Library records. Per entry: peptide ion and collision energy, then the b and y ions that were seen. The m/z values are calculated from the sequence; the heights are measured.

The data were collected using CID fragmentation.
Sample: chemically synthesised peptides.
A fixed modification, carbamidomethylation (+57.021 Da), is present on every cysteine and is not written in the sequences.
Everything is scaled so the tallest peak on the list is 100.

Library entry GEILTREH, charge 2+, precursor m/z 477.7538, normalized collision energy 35
384.722,"100" y6^2|542.268,"87" y4|655.352,"84" y5
300.155,"40" b3|799.431,"34" b7|441.220,"21" y3
768.436,"18" y6|187.071,"16" b2|328.180,"16" y5^2
156.077,"13" y1|670.388,"13" b6|413.239,"9" b4
271.638,"8" y4^2|400.219,"5" b7^2|449.243,"5" y7^2
285.119,"4" y2|514.287,"3" b5

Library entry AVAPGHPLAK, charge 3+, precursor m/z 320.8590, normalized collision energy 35
396.224,"100" b5|395.732,"65" y8^2|360.214,"45" y7^2
171.113,"28" b2|242.150,"7" b3|445.266,"5" y9^2
311.687,"2" y6^2

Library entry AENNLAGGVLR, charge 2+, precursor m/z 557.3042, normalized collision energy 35
572.352,"100" y6|501.314,"65" y5|542.257,"44" b5
457.264,"18" y9^2|444.293,"16" y4|613.294,"14" b6
685.436,"14" y7|288.203,"12" y2|913.521,"12" y9
429.173,"7" b4|799.478,"7" y8|826.405,"5" b9
939.489,"5" b10|201.087,"4" b2|387.271,"4" y3
175.119,"3" y1|521.786,"3" y10^2|315.130,"2" b3
670.315,"2" b7|727.337,"2" b8

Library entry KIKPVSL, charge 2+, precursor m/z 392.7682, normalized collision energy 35
656.434,"100" y6|543.350,"57" y5|219.134,"54" y2
566.402,"47" b5|370.281,"43" b3|415.255,"35" y4
318.202,"30" y3|327.221,"23" b6^2|653.434,"15" b6
132.102,"13" y1|242.186,"13" b2|283.705,"6" b5^2
328.721,"5" y6^2|467.334,"2" b4

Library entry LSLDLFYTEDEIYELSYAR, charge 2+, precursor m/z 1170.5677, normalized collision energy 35
901.441,"100" y7|1488.685,"95" y12|1651.749,"76" y13
1258.595,"50" y10|1387.638,"49" y11|496.251,"43" y4
738.378,"42" y6|609.336,"32" y5|1014.525,"31" y8
1798.817,"30" y14|1143.568,"22" y9|1439.694,"16" b12
1326.610,"14" b11|409.219,"13" y3|852.450,"12" b7
689.387,"9" b6|1731.800,"9" b14|1197.567,"7" b10
1602.757,"7" b13|1844.884,"7" b15|429.234,"6" b4
1082.540,"6" b9|542.318,"5" b5|953.498,"5" b8
1911.901,"4" y15|1931.916,"4" b16|1070.510,"3" y17^2
694.322,"2" y11^2|1013.968,"2" y16^2|899.912,"1" y14^2
956.454,"1" y15^2

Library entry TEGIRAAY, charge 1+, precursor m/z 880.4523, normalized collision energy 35
650.362,"100" y6|557.304,"21" b5|699.378,"19" b7
628.341,"6" b6|593.341,"5" y5|480.257,"3" y4
779.405,"3" y7|288.119,"2" b3|401.203,"2" b4

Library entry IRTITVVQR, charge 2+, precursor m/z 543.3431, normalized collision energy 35
816.494,"100" y7|783.509,"45" b7|911.567,"45" b8
602.362,"39" y5|684.440,"37" b6|715.446,"31" y6
175.119,"22" y1|486.801,"19" y8^2|270.192,"18" b2
402.246,"14" y3|501.314,"14" y4|585.372,"10" b5
456.287,"7" b8^2|484.324,"7" b4|303.178,"6" y2
371.240,"6" b3|251.161,"3" y4^2|293.190,"2" b5^2
392.258,"2" b7^2

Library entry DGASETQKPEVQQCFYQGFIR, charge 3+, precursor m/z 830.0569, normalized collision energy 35
1015.002,"100" y16^2|900.448,"64" y14^2|783.415,"57" y6
1090.514,"57" y8|930.483,"56" y7|492.293,"53" y4
1123.039,"43" y18^2|779.844,"39" b14^2|998.939,"39" b17^2
1079.523,"36" y17^2|620.352,"35" y5|1142.532,"33" b11
1218.572,"33" y9|699.828,"32" b13^2|689.274,"31" b7
964.478,"31" y15^2|817.369,"29" b8|1157.526,"28" b20^2
635.799,"24" b12^2|609.790,"23" y9^2|673.819,"21" y10^2
1100.984,"20" b19^2|1158.557,"20" y19^2|723.353,"19" y11^2
1270.591,"19" b12|1043.464,"16" b10|934.910,"15" b16^2
853.378,"13" b15^2|288.203,"12" y2|1027.450,"12" b18^2
571.770,"11" b11^2|435.271,"9" y3|1346.631,"9" y10
460.167,"8" b5|561.215,"8" b6|836.401,"8" y13^2
545.761,"7" y8^2|1398.650,"7" b13|914.421,"5" b9
331.125,"4" b4|787.875,"4" y12^2|409.188,"3" b8^2
457.714,"3" b9^2|522.236,"3" b10^2|1445.699,"1" y11

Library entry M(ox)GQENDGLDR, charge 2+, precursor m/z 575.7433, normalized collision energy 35
818.364,"100" y7|460.251,"93" y4|689.321,"66" y6
290.146,"38" y2|691.235,"28" b6|333.123,"27" b3
462.165,"27" b4|976.368,"21" b9|473.715,"17" y8^2
946.422,"15" y8|175.119,"14" y1|205.064,"13" b2
403.230,"13" y3|1003.444,"13" y9|409.686,"7" y7^2
502.226,"7" y9^2|861.341,"7" b8|748.257,"3" b7

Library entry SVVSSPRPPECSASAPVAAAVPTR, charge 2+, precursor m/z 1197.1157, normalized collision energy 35
1680.837,"100" y17|840.922,"58" y17^2|1357.689,"53" y14
967.499,"50" y19^2|1036.542,"45" b10|881.520,"36" y9
713.394,"29" b7|1512.711,"26" b15|1011.015,"23" y20^2
952.557,"18" y10|1039.589,"18" y11|1110.627,"15" y12
685.399,"14" y7|1583.785,"11" y16|1441.674,"9" b14
1054.531,"8" y21^2|1354.642,"8" b13|1921.944,"8" b20
614.362,"7" y6|1104.066,"7" y22^2|373.208,"6" b4
1283.605,"6" b12|1486.732,"6" y15|543.325,"5" y5
1153.600,"5" y23^2|1779.869,"5" b18|472.288,"4" y4
890.438,"4" b18^2|925.957,"4" b19^2|1708.832,"4" b17
642.306,"3" b12^2|918.973,"3" y18^2|961.475,"3" b20^2
1850.906,"3" b19|756.859,"2" b15^2|784.468,"2" y8
805.386,"2" b16^2|810.447,"2" b8|854.920,"2" b17^2
1059.536,"2" b22^2|721.341,"1" b14^2|907.500,"1" b9

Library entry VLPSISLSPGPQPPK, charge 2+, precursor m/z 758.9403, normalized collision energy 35
652.864,"100" y13^2|720.404,"29" y7|807.436,"22" y8
1007.552,"15" y10|797.477,"11" b8|1176.662,"10" b12
341.218,"9" y3|710.445,"9" b7|920.520,"5" y9
597.361,"3" b6|1304.721,"3" y13|510.329,"2" b5
623.351,"1" y6|709.406,"1" y14^2|1120.636,"1" y11

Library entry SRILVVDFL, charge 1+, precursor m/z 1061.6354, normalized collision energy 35
783.472,"100" b7|930.541,"10" b8|668.445,"3" b6
569.377,"2" b5|470.309,"1" b4

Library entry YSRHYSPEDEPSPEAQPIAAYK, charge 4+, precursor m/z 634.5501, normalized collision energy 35
724.807,"100" b12^2|662.387,"70" y6|837.855,"62" b14^2
582.585,"61" b15^3|544.263,"43" b4|625.271,"28" b16^3
937.403,"22" b16^2|558.906,"18" b14^3|331.697,"15" y6^2
873.374,"13" b15^2|790.446,"12" y7|861.483,"7" y8
742.675,"6" b20^3|431.245,"5" y8^2|483.541,"5" b12^3
587.809,"5" y11^2|718.996,"5" b19^3|791.377,"5" y21^3
297.808,"4" b7^3|395.727,"4" y7^2|568.244,"4" b9^2
452.250,"3" y4|510.730,"3" b8^2|695.317,"3" b18^3
773.334,"3" b13^2|797.029,"3" b21^3|871.418,"3" y16^2
310.176,"2" y2|340.823,"2" b8^3|381.213,"2" y3
397.683,"2" b6^2|515.892,"2" b13^3|565.334,"2" y5
681.291,"2" b11^2|794.358,"2" b6|1087.578,"2" y10
1113.509,"2" b20^2|379.165,"1" b9^3|422.179,"1" b10^3
454.530,"1" b11^3|707.326,"1" b5|710.332,"1" y19^3
990.525,"1" y9